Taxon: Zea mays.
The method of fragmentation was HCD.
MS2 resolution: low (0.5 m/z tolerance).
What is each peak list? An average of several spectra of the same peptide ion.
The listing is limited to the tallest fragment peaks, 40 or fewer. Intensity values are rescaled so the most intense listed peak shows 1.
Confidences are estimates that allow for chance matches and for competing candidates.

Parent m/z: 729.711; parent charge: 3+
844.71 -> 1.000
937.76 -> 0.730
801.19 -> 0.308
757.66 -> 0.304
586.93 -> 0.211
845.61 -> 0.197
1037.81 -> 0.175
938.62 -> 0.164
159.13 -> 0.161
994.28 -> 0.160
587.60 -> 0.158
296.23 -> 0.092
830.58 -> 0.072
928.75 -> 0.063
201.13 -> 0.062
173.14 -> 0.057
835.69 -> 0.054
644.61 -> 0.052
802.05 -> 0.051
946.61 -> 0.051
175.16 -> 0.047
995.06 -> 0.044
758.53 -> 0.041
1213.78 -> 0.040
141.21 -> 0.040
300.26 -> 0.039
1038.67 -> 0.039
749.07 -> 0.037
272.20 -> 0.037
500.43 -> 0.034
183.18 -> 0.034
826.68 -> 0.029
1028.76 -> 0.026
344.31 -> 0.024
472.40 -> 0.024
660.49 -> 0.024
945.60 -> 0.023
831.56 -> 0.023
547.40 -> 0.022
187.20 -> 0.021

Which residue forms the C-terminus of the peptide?
That is arginine (R).

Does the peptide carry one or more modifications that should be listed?
None to report.

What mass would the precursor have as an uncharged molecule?
2186.111 Da, where the mass equals 3 times (m/z − 1.00728).

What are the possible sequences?
LSLWSSPEDARDGILSVWR
Est. probability: 0.99

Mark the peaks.
y1 = 175.16, y4 = 547.40, y5 = 660.49, y7 = 830.58, y8 = 945.60, y10++ = 586.93, y11++ = 644.61, y13++ = 757.66, y14++ = 801.19, y15++ = 844.71, y16++ = 937.76, y17++ = 994.28, y18++ = 1037.81, b2 = 201.13, b4 = 500.43, y2-NH3 = 344.31, b2-H2O = 183.18, b3-H2O = 296.23, a2 = 173.14, W immonium = 159.13, y7 isotope = 831.56

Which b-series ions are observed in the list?
b2 and b4.

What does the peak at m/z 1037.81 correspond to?
m/z 1037.81 is due to y18++, that is, the last 18 residues (SLWSSPEDARDGILSVWR), charge 2+.

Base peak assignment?
m/z 844.71 is y15++: the last 15 residues (SSPEDARDGILSVWR), charge 2+.

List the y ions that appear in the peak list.
y1, y4, y5, y7, y8, y10, y11, y13, y14, y15, y16, y17 and y18.